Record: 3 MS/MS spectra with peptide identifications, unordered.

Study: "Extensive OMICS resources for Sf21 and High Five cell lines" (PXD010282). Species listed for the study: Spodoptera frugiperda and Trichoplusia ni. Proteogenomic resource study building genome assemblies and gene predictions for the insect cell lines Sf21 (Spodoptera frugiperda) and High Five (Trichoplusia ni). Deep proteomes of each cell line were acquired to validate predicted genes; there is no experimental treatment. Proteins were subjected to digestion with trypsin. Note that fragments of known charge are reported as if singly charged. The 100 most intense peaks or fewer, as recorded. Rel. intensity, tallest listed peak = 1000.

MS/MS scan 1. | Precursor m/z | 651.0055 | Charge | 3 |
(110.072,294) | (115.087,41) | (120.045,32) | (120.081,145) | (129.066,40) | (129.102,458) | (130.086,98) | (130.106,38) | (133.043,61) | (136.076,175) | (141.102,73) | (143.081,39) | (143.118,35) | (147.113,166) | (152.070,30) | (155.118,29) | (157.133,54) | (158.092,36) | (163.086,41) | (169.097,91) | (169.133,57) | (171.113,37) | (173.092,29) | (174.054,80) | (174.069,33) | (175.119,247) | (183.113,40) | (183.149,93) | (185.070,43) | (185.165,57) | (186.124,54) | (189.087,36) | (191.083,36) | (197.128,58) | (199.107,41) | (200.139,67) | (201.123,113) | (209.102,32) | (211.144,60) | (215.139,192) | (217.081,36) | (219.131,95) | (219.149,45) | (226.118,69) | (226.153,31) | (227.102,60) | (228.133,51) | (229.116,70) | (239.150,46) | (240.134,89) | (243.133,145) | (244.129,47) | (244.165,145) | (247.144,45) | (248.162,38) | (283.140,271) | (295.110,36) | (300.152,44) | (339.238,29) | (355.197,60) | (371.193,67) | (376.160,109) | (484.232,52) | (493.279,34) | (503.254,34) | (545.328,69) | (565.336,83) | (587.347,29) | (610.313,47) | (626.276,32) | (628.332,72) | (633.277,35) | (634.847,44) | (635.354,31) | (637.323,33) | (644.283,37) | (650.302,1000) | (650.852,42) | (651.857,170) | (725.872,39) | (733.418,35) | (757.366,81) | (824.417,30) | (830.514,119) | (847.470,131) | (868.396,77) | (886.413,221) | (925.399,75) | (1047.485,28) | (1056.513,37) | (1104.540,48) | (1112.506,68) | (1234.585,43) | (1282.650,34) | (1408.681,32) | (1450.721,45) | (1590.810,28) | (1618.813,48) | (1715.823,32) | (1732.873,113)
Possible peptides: {"LEQKEEEPEKPLPANLS": "confident, 99%"}
Share of listed intensity explained: 24%
Cleavages seen: 9 of 16
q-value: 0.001
Order not shown by the fragments: L1-E2, K4-E5, P8-E9, K10-L12, P13-A14, L16-S17
Assigned peaks: int PAN 283.140; b(7) 886.413; a(2) 215.139; b(2) 243.133; b(15) 1732.873; y(2)-H2O 201.123; y(2) 219.131; int PEKPL 565.336; b(6) 757.366; b(7)-H2O 868.396; b(5) 628.332; b(9) 1112.506; b(3) 371.193; int PEK 355.197; y(5)-NH3 484.232; b(14) 1618.813; b(5)-H2O 610.313; b(12) 1450.721; b(12)^2 725.872; int PLPAN 493.279; b(15)-NH3 1715.823; int KPL 339.238

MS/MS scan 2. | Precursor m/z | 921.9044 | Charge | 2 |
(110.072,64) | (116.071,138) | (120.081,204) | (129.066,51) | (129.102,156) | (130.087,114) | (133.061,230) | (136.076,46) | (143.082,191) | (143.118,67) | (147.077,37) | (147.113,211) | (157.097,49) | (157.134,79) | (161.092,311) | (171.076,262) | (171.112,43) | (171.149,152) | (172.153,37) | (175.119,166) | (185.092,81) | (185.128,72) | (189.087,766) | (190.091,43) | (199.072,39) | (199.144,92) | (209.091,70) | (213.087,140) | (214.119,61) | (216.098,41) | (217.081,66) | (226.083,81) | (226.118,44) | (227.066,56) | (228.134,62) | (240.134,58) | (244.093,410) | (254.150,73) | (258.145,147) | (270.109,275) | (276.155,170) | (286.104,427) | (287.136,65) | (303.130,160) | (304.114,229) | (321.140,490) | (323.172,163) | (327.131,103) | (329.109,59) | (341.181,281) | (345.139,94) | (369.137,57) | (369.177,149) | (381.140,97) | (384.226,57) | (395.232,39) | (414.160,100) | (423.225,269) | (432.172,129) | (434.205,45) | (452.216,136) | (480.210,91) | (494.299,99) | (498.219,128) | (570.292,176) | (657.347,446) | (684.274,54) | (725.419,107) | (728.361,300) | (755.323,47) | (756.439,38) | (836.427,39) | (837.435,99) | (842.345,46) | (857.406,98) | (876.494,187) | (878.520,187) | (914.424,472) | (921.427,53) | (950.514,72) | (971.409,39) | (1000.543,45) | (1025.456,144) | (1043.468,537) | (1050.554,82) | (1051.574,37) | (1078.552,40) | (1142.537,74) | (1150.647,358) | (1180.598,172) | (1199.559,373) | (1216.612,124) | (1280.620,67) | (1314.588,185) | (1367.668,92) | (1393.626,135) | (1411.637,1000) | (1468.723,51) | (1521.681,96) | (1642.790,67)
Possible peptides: {"STDQPDGVEGEASFFEK": "confident, 99%"}
Share of listed intensity explained: 58%
Cleavages seen: 14 of 16
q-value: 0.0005
Order not shown by the fragments: S1-T2, A12-S13
Assigned peaks: y(13) 1411.637; b(2) 189.087; y(9) 1043.468; y(8) 914.424; b(3)-H2O 286.104; int DQ 244.093; y(11) 1199.559; a(2) 161.092; y(6) 728.361; int PDG 270.109; y(3) 423.225; b(2)-H2O 171.076; b(3) 304.114; y(1) 147.113; Imm-F 120.081; y(12) 1314.588; y(4) 570.292; y(2) 276.155; y(1)-H2O 129.102; int PDGV 369.177; y(2)-H2O 258.145; y(9)-H2O 1025.456; int PD 213.087; y(13)-H2O 1393.626; b(4) 432.172; int PDGVE 498.219; y(1)-NH3 130.087; int TDQ-H2O 327.131; b(4)-H2O 414.160; y(7) 857.406; y(14)-H2O 1521.681; int TDQ 345.139; int PD-CO 185.092; y(10) 1142.537; int TD 217.081; int GV 157.097; int QP 226.118; b(2) M+1 190.091; int DQ-CO 216.098; int TD-H2O 199.072

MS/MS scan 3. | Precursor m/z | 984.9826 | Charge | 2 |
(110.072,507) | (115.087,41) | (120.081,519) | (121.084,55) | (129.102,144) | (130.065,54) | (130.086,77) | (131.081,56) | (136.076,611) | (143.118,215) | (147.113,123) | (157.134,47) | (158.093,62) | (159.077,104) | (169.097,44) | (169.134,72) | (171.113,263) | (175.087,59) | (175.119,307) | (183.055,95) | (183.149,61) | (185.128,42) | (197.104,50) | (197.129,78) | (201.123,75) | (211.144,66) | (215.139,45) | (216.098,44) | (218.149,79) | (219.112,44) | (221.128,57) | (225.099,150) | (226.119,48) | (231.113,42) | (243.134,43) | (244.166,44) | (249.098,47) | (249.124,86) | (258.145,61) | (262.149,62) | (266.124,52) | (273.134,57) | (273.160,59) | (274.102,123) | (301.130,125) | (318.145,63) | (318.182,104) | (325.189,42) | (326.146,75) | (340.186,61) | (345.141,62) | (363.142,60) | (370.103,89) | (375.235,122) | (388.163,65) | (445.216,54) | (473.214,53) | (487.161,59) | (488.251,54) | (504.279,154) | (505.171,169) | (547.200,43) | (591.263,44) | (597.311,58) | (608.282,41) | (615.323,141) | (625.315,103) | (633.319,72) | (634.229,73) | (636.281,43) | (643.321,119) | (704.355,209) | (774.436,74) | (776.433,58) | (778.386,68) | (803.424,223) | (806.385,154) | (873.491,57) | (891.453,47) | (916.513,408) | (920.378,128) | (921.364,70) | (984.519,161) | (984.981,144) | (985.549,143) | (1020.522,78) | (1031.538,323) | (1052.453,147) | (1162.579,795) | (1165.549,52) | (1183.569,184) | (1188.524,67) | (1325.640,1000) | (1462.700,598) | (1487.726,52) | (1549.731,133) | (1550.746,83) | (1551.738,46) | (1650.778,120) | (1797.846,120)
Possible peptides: {"AVFTSHYMDIVAEELSR picked at isotope +1": "confident, 99%"}
Share of listed intensity explained: 69%
Cleavages seen: 15 of 16
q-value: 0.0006
Source protein: SFRICE_001244 (LOC118271247, A0A2H1V8B2)
Protein's organism: Spodoptera frugiperda
Order not shown by the fragments: A1-V2
Assigned peaks: y(11) 1325.640; y(10) 1162.579; Imm-Y 136.076; y(12) 1462.700; Imm-F 120.081; Imm-H 110.072; y(8) 916.513; y(9) 1031.538; y(1) 175.119; b(2) 171.113; y(7) 803.424; a(2) 143.118; y(6) 704.355; y(4) 504.279; b(7) 806.385; int SH 225.099; b(9) 1052.453; a(6) 615.323; y(13) 1549.731; int HY 301.130; y(3) 375.235; y(15) 1797.846; y(14) 1650.778; b(6) 643.321; b(3) 318.182; b(6)-H2O 625.315; int FT 249.124; y(13) M+1 1550.746; int TSH 326.146; int LS 201.123; y(5) 633.319; a(7) 778.386; int SHY 388.163; y(2) 262.149; y(1)-NH3 158.093; int FT-CO 221.128; int HY-CO 273.134; Imm-F M+1 121.084; b(5)-H2O 488.251; int FTSH 473.214; int SH-CO 197.104; y(13) M+2 1551.738; int EL-CO 215.139; int HYMD 547.200; int EL 243.134; int FT-H2O 231.113